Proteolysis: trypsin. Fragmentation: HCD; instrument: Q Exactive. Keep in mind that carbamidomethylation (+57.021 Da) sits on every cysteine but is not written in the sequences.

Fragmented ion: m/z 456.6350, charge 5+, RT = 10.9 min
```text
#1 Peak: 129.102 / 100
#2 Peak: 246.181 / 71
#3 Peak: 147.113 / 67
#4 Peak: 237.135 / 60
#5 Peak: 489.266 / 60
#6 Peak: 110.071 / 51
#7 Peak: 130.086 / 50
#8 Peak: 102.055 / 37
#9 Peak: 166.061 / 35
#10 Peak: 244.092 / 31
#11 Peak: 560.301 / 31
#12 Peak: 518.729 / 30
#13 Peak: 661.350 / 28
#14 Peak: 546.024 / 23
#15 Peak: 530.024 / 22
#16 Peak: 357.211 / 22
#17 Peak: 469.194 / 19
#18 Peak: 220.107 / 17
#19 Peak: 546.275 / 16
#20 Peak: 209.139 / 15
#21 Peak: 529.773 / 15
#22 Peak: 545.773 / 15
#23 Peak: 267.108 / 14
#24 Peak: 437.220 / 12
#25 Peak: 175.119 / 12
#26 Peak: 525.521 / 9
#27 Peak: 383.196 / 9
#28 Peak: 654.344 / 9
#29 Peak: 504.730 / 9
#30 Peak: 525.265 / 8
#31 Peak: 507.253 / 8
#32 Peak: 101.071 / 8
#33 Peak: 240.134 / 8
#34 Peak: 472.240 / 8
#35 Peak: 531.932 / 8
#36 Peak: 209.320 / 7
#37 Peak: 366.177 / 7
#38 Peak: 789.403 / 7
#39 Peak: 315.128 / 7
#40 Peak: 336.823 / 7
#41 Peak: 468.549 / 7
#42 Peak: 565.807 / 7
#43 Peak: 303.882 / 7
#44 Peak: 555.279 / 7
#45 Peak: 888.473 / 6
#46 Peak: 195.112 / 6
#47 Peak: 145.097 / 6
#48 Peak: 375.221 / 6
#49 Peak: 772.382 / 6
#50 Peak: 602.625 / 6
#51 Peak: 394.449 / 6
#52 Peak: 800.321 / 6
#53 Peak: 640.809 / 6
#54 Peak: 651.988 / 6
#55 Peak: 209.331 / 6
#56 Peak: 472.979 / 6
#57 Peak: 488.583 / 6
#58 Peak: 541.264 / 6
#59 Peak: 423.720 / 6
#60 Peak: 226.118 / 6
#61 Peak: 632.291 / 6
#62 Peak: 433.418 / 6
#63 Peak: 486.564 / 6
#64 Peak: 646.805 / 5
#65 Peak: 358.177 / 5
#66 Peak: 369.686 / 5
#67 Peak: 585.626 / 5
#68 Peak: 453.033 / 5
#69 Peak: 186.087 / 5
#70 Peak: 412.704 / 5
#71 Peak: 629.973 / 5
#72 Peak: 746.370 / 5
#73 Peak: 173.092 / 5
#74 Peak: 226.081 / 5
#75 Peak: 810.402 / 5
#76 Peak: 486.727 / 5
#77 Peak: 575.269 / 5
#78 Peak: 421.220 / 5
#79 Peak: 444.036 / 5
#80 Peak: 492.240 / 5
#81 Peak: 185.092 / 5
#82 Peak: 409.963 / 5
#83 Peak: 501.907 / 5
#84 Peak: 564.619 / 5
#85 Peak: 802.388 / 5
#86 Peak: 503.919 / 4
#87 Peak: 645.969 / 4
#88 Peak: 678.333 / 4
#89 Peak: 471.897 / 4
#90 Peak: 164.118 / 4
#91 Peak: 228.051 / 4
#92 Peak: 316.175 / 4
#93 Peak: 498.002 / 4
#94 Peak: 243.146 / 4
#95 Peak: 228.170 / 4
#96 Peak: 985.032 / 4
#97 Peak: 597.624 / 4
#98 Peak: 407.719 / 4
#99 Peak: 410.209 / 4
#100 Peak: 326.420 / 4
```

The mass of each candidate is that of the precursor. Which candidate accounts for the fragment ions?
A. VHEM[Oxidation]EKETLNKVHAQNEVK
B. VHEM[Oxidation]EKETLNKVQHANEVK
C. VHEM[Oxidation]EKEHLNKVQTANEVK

The answer is C. The counts of b and y ions that match are 8 for A, 9 for B and 15 for C.

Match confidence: near certain
Peak annotations: y1 147.113, y2 246.181, y3 375.221, y4 489.266, y5 560.301, y6 661.350, y7 789.403, y8 888.473, y10(2+) 565.807, b2 237.135, b3 366.177, b8(2+) 518.729, b9(2+) 575.269, b10(2+) 632.291, b15(3+) 597.624, y1-H2O 129.102, y1-NH3 130.086, y2-H2O 228.170, y3-H2O 357.211, y4-NH3 472.240, y7-NH3 772.382, a2 209.139, precursor-H2O(5+) 453.033, TA-CO internal 145.097, TA internal 173.092, AN internal 186.087, NE-H2O internal 226.081, NK internal 243.146, NE internal 244.092, HE internal 267.108, ANE internal 315.128, imm. Q 101.071, imm. E 102.055, imm. H 110.071